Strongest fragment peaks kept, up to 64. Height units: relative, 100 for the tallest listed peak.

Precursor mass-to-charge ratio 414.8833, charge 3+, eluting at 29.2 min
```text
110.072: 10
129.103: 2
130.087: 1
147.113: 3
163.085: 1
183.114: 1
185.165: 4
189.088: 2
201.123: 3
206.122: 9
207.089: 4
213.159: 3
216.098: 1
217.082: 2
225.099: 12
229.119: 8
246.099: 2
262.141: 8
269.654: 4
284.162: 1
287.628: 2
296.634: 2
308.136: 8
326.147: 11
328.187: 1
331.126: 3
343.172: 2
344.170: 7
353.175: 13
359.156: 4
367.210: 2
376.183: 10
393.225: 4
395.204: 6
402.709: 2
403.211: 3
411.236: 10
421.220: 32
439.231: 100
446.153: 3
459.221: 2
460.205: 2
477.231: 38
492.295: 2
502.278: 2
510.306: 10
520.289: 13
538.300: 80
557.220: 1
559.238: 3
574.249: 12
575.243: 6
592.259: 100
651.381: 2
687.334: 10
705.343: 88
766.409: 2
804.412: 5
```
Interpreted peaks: [(147.113, "y1"), (262.141, "y2"), (376.183, "y3"), (477.231, "y4"), (592.259, "y5"), (296.634, "y5²⁺"), (705.343, "y6"), (353.175, "y6²⁺"), (804.412, "y7"), (402.709, "y7²⁺"), (225.099, "b2"), (326.147, "b3"), (439.231, "b4"), (538.300, "b5"), (269.654, "b5²⁺"), (651.381, "b6"), (766.409, "b7"), (129.103, "y1-H2O"), (130.087, "y1-NH3"), (359.156, "y3-NH3"), (459.221, "y4-H2O"), (460.205, "y4-NH3"), (574.249, "y5-H2O"), (287.628, "y5-H2O²⁺"), (687.334, "y6-H2O"), (344.170, "y6-H2O²⁺"), (207.089, "b2-H2O"), (308.136, "b3-H2O"), (421.220, "b4-H2O"), (520.289, "b5-H2O"), (411.236, "a4"), (510.306, "a5"), (185.165, "internal-IV-CO"), (189.088, "internal-ST"), (201.123, "internal-LD-CO"), (213.159, "internal-IV"), (216.098, "internal-TN"), (217.082, "internal-DT"), (229.119, "internal-LD"), (328.187, "internal-VLD"), (331.126, "internal-DTN"), (446.153, "internal-DTND"), (110.072, "immonium H")]
Best candidate: HSTIVLDTNDK, 99%
Molecular formula: C52H87N15O20
Mass error: +2.3 ppm
Explained intensity: 93%
Protein's organism: Homo sapiens
Measured neutral mass: 1241.628 Da

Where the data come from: The biological material was derived from Homo sapiens. Protein cleavage by trypsin. The fragments were produced by HCD.